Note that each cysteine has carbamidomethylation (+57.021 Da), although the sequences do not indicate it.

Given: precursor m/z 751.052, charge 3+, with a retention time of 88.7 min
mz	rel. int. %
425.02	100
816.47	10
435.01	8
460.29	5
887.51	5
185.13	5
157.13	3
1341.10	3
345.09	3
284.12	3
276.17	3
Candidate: ALAPADVAESEFYAGWIALTR
Match probability: 90%
Modified residues: none; Formula: C104H155N25O31; Monoisotopic mass: 2250.1321 Da; Share of listed intensity explained: 23%; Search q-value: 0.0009; Protein's organism: Caulobacter vibrioides; Neutral mass: 2250.134 Da
Peak identities: a2 = 157.13, b2 = 185.13, y2 = 276.17, internal PAD = 284.12, y4 = 460.29, y7 = 816.47, y8 = 887.51

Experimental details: The sample was sourced from Caulobacter vibrioides. Digestion was done with trypsin. Run on Q Exactive Plus, fragmented with HCD.